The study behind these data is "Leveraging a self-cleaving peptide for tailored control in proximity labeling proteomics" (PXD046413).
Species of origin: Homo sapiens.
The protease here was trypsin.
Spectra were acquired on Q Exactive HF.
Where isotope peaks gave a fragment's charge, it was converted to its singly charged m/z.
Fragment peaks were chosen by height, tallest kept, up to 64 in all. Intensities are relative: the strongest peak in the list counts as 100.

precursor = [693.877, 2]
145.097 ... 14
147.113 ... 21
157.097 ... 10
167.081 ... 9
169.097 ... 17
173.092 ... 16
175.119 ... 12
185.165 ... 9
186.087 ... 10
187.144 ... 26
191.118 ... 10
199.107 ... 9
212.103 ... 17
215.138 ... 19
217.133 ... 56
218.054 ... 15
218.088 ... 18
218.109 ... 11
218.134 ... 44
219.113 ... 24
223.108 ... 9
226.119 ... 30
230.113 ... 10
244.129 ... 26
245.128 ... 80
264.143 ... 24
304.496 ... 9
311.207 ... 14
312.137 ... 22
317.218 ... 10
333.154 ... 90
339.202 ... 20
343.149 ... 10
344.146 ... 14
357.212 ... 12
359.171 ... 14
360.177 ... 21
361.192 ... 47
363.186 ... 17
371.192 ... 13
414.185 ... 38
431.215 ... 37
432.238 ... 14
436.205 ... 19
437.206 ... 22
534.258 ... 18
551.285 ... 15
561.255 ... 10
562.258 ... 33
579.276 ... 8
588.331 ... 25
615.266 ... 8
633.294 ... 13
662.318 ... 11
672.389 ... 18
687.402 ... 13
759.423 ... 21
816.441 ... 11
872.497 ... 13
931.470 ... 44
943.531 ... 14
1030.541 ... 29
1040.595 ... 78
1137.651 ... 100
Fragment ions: y1 +K = 147.11 | y3 +VA = 317.22 | y6 +GVD = 588.33 | y7 +V = 687.40 | y8 +E = 816.44 | y9 +D = 931.47 | y10 +V = 1030.54 | b3 +AAT = 244.13 | b4 +L = 357.21 | b3-H2O = 226.12 | b4-H2O = 339.20
Assignment: AATLVDEVGVDVAK
How sure: 0.99
Could also be: none
PTMs: none
Formula: C60H103N15O22
Calculated monoisotopic mass: 1385.7402 Da
Matched intensity: 16%
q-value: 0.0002
From protein: Trifunctional enzyme subunit alpha, mitochondrial (HADHA, P40939)
Protein positions: 584-597
Taxon: Homo sapiens
Neutral mass: 1385.739 Da
Peptide ends: one end was not made by the enzyme
Stretches of unproven order: A1-T3, G9-D11, V12-A13